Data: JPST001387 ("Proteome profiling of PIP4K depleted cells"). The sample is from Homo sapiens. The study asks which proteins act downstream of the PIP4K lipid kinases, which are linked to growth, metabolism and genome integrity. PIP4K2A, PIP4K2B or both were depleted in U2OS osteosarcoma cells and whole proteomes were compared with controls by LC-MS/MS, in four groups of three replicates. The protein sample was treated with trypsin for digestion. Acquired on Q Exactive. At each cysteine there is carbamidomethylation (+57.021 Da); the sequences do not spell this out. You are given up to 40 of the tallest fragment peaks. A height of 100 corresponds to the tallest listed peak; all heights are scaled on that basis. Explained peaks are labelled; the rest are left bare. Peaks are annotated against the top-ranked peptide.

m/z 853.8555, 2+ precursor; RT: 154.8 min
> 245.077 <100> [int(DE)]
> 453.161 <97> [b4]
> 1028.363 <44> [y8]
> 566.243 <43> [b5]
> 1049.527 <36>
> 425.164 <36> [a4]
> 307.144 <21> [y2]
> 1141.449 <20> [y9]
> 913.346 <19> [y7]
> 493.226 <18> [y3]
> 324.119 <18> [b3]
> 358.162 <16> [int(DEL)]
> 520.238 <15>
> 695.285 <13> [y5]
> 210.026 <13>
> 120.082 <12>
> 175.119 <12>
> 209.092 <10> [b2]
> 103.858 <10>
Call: [Gln->pyro-Glu]-QPDELLDSMSDWCK
Confidence: 0.99
Other contenders: n/a
Formula: C72H107N17O27S2
Theoretical neutral mass: 1705.6964 Da
Error: +0.0 ppm
Intensity explained: 82%
Bonds covered: 9 of 13
Species: Homo sapiens
Precursor neutral mass: 1705.696 Da
Order taken from the database: Q1-P2, S8-M9, S10-D11, C13-K14